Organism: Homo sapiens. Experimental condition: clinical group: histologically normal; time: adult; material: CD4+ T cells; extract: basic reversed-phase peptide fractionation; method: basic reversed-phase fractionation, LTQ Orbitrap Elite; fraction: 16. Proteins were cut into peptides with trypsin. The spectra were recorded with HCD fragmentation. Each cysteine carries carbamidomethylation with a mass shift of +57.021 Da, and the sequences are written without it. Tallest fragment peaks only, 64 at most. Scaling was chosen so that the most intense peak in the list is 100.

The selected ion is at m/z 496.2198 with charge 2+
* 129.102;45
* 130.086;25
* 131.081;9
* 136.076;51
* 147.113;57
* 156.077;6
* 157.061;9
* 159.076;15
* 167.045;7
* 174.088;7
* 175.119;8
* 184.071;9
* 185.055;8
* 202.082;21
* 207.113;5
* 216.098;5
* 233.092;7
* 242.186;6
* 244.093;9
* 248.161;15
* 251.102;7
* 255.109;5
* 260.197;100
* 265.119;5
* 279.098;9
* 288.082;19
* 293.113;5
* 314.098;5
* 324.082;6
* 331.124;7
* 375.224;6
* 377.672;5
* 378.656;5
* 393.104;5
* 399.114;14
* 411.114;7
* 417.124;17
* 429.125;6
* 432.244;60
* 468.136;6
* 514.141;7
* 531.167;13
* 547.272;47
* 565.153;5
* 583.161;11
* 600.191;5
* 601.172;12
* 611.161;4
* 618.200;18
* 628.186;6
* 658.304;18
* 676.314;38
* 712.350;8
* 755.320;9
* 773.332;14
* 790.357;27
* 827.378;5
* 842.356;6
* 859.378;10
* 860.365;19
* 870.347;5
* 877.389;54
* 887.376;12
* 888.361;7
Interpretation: (carb)-ASNEDGDIK 0.99
PTMs: carbamylation on the N-terminus; Calculated mass: 990.4254 Da; Precursor error: -0.4 ppm; Bond coverage: 8 of 8; From protein: SUMO-activating enzyme subunit 2 (UBA2, Q9UBT2); Protein positions: 228-236; Taxon: Homo sapiens; Neutral mass: 990.425 Da; Stretches of unproven order: none
Ion assignments: {"260.20": "y2", "432.24": "y4", "147.11": "y1", "877.39": "y8", "547.27": "y5", "129.10": "y1-H2O", "676.31": "y6", "790.36": "y7", "130.09": "y1-NH3", "202.08": "b2", "860.37": "y8-NH3", "288.08": "int DGD", "658.30": "y6-H2O", "417.12": "int EDGD", "773.33": "y7-NH3", "859.38": "y8-H2O", "244.09": "int NE", "184.07": "b2-H2O", "174.09": "a2", "331.12": "int SNE", "375.22": "y3", "242.19": "y2-H2O", "600.19": "b6-NH3", "216.10": "int NE-CO"}